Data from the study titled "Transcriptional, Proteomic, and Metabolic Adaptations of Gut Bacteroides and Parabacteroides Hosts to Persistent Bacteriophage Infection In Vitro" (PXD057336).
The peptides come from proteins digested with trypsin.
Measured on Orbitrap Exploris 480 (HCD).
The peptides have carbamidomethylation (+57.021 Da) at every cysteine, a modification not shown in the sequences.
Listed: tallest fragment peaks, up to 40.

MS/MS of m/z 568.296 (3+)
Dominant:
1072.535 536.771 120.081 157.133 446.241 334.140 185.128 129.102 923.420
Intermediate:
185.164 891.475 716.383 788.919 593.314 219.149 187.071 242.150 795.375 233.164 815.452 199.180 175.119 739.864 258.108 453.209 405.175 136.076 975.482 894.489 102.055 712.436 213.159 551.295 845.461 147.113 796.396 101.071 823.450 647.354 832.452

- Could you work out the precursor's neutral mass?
  1701.866 Da, where the mass equals 3 times (m/z − 1.00728).

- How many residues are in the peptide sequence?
  It contains 15 residues.

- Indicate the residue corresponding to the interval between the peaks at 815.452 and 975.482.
  The difference is 160.030, which corresponds to cysteine (C) with carbamidomethylation, residue mass 160.031.

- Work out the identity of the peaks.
  y1 +R at 175.119 | y6 at 716.383 | y7 +V at 815.452 | y8 +C at 975.482 | y9 +P at 1072.535 | y9²⁺ at 536.771 | y10²⁺ +L at 593.314 | b2 +IA at 185.128 | b3 +G at 242.150 | a2 at 157.133 | int(GE) at 187.071 | int(AGE) at 258.108 | int(GEF) at 334.140 | int(AGEF) at 405.175 | imm(E) at 102.055 | imm(F) at 120.081

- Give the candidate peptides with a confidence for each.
  IAGEFLPCVFHVSAR - 0.99

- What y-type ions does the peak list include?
  y1, y6, y7, y8, y9 and y10.

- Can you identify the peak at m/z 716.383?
  Peak m/z 716.383 -> y6: the last 6 residues (FHVSAR), charge 1+.